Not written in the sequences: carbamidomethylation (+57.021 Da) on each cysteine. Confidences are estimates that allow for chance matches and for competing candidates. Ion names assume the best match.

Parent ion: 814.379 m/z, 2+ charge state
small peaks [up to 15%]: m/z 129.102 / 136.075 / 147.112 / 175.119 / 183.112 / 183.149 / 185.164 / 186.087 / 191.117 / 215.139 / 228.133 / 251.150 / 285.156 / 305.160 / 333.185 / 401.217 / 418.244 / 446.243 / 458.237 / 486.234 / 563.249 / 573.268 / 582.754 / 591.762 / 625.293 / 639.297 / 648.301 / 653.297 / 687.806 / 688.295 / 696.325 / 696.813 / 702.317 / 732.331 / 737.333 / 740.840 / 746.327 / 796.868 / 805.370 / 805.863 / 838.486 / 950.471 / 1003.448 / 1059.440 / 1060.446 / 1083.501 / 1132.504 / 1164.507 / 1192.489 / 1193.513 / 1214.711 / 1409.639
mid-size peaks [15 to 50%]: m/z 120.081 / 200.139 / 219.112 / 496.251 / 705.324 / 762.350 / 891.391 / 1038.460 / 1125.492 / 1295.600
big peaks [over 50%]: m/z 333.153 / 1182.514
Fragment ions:
175.119	y1
333.185	y3
496.251	y4
625.293	y5
762.350	y6
891.391	y7
1038.460	y8
1125.492	y9
563.249	y9²⁺
1182.514	y10
591.762	y10²⁺
1295.600	y11
648.301	y11²⁺
1409.639	y12
705.324	y12²⁺
740.840	y13²⁺
219.112	b2
333.153	b3
446.243	b4
1132.504	b10
1164.507	y10-H2O
582.754	y10-H2O²⁺
639.297	y11-H2O²⁺
696.325	y12-H2O²⁺
696.813	y12-NH3²⁺
732.331	y13-NH3²⁺
486.234	b5-NH3
573.268	b6-NH3
191.117	a2
305.160	a3
418.244	a4
805.370	parent-H2O²⁺
805.863	parent-NH3²⁺
186.087	internal AN
200.139	internal NI-CO
228.133	internal NI
285.156	internal NIG
120.081	Imm-F
136.075	Imm-Y
Candidate: FANIGSFEHEYGTR
Estimated confidence: 99%
Modifications: none | Chemical formula: C73H102N20O23 | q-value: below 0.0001 | Precursor neutral mass: 1626.743 Da

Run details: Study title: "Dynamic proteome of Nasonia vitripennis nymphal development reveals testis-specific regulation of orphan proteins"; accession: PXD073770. Taxonomy: Nasonia vitripennis. Digestion of the proteins employed trypsin. Analysis was carried out on Q Exactive HF.